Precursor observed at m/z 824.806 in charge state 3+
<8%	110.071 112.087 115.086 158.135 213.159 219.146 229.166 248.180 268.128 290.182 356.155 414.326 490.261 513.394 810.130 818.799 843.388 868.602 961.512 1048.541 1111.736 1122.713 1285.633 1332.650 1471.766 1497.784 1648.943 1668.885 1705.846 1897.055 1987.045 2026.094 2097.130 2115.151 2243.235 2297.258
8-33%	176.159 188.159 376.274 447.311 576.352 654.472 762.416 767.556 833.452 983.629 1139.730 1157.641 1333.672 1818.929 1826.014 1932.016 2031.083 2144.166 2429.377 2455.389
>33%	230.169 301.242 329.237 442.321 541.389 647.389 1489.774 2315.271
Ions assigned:
- y1, 376.27
- y2, 447.31
- y3, 576.35
- y4, 647.39
- y5, 762.42
- y6, 833.45
- y7, 961.51
- y8, 1048.54
- y11, 1333.67
- y12, 1489.77
- y14, 1705.85
- y15, 1818.93
- y16, 1932.02
- y17, 2031.08
- y18, 2144.17
- b1, 329.24
- b2, 442.32
- b3, 541.39
- b4, 654.47
- b5, 767.56
- b6, 868.60
- b7, 983.63
- b8, 1139.73
- b15, 1826.01
- b16, 1897.06
- b17, 2026.09
- b18, 2097.13
- y12-H2O, 1471.77
- b8-NH3, 1122.71
- a1, 301.24
- a2, 414.33
- a3, 513.39
- a8, 1111.74
- prec-H2O+++, 818.80
- LV internal, 213.16
- Imm-R-NH3, 112.09
- tag ion, 230.17
Candidate: (+229.16)-VLVIITDRPSTSQADAEAK(+229.16)
Probability correct: 99%
Alternative assignments: nothing close
Mods: a TMT 6/10/11-plex tag on the N-terminus and a TMT 6/10/11-plex tag on K19; Formula: C102[13C]8H188N26[15N]2O35; Intensity explained: 76%; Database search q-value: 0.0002

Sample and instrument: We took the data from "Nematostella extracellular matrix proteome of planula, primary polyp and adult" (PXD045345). organism=Nematostella vectensis. Sample details: material: decellularized mesoglea (extracellular matrix). Proteolysis was carried out with trypsin. Run on Q Exactive.